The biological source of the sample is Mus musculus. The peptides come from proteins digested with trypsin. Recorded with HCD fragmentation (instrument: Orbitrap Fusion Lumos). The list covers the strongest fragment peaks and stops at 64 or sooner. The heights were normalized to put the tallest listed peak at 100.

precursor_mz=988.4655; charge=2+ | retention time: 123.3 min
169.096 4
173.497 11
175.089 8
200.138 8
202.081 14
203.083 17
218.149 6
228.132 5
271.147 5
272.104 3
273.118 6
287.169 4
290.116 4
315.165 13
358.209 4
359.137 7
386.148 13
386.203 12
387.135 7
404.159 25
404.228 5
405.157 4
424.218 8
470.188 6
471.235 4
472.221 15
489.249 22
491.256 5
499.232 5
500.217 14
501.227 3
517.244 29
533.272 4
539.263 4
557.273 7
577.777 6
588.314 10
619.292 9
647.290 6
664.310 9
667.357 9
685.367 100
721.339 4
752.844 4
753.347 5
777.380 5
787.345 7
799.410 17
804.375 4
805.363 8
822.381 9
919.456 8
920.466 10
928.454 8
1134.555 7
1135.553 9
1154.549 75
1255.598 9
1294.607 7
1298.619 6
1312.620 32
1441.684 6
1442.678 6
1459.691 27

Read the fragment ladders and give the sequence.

In neutral form, the 2+ precursor at m/z 988.4655 has a mass of 1974.916 Da.

Reading from the C-terminal end, the y series starts at water plus a proton (19.018):
y2 218.149: +199.131 = possibly A + K (order not shown)
y3 404.228: +186.079 = W
y4 491.256: +87.028 = S
y5 588.314: +97.058 = P
y6 685.367: +97.053 = P
y7 799.410: +114.043 = N
y8 928.454: +129.044 = E
y10 1154.549: +226.095 = possibly E + P (order not shown)
y11 1255.598: +101.049 = T
y12 1312.620: +57.022 = G
y13 1459.691: +147.071 = F
MH+ minus the last y ion: 516.23 = a gap, not read here

The b series goes from the N-terminus, and its starting value is a proton (1.007):
b2 203.083: +202.076 = possibly A + M, or D + S, or T + T (order not shown)
b3 290.116: +87.033 = S
b4 404.159: +114.043 = N
b5 517.244: +113.085 = L/I
b6 664.310: +147.066 = F
b7 721.339: +57.029 = G
b8 822.381: +101.042 = T

Result: [202.076 Da]SNLFGT[226.095 Da]ENPPSW[199.131 Da], incomplete where a mass is shown. Leu and Ile weigh the same, so both are written L.

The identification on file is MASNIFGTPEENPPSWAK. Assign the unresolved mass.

The gap of 202.076 is MA, calculated 202.078.
The gap of 226.095 is PE, calculated 226.095.
The gap of 199.131 is AK, calculated 199.132.
Peptide mass: 1974.915 Da (calculated).

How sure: almost certain, 99%
Ion assignments: {"y2+": 218.149, "y3+": 404.228, "y4+": 491.256, "y5+": 588.314, "y6+": 685.367, "y7+": 799.410, "y8+": 928.454, "y10+": 1154.549, "y10++": 577.777, "y11+": 1255.598, "y12+": 1312.620, "y13+": 1459.691, "b2+": 203.083, "b3+": 290.116, "b4+": 404.159, "b5+": 517.244, "b6+": 664.310, "b7+": 721.339, "b8+": 822.381, "y2-H2O+": 200.138, "y6-H2O+": 667.357, "y11-H2O++": 619.292, "y12-H2O+": 1294.607, "y13-H2O+": 1441.684, "y13-NH3+": 1442.678, "b3-H2O+": 272.104, "b4-H2O+": 386.148, "b4-NH3+": 387.135, "b5-H2O+": 499.232, "b5-NH3+": 500.217, "b6-NH3+": 647.290, "b8-H2O+": 804.375, "b8-NH3+": 805.363, "a2+": 175.089, "a5+": 489.249, "SN internal": 202.081, "NI internal": 228.132, "ASN internal": 273.118, "SNI internal": 315.165, "ASNI internal": 386.203, "PEEN internal": 470.188, "PPSWA internal": 539.263}